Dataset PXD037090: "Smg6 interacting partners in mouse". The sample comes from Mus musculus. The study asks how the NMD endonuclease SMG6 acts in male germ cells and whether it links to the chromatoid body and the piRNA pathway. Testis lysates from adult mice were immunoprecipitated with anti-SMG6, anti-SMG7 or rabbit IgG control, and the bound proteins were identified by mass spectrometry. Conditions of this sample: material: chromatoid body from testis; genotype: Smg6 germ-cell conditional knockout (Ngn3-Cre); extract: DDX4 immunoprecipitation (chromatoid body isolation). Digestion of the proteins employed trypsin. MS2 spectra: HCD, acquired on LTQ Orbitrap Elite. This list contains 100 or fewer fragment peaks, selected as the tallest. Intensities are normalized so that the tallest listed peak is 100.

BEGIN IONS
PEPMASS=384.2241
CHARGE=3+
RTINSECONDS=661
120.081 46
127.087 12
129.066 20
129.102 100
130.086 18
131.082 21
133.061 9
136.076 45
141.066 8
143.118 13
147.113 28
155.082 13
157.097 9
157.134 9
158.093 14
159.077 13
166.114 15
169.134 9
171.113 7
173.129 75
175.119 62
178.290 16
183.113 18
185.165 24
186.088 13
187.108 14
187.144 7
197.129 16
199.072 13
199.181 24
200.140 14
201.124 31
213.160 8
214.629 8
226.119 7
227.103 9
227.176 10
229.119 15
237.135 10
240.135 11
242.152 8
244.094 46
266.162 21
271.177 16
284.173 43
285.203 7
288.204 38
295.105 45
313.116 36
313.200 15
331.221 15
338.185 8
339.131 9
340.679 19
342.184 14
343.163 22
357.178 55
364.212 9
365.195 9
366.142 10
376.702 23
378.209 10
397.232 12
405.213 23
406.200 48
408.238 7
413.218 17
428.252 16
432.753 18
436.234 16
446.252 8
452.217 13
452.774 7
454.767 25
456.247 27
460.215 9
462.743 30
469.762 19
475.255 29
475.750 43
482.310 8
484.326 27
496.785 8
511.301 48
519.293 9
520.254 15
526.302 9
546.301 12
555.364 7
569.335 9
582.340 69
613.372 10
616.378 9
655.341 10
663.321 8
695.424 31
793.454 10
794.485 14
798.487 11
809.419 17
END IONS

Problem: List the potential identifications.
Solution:
- LDQVIAGAVHK: near certain

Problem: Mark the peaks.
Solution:
m/z 129.102: y_1-H2O
m/z 130.086: y_1-NH3
m/z 147.113: y_1
m/z 201.124: a_2
m/z 229.119: b_2
m/z 266.162: y_2-H2O
m/z 284.173: y_2
m/z 357.178: b_3
m/z 428.252: a_4
m/z 456.247: b_4
m/z 511.301: y_5
m/z 519.293: y_10²⁺
m/z 569.335: b_5
m/z 582.340: y_6
m/z 695.424: y_7
m/z 794.485: y_8

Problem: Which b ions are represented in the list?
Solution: b2, b3, b4 and b5.

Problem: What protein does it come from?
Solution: Modulator of apoptosis 1 (Moap1, Q9ERH6), residues 297 to 307.

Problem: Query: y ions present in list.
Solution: y1, y2, y5, y6, y7, y8 and y10.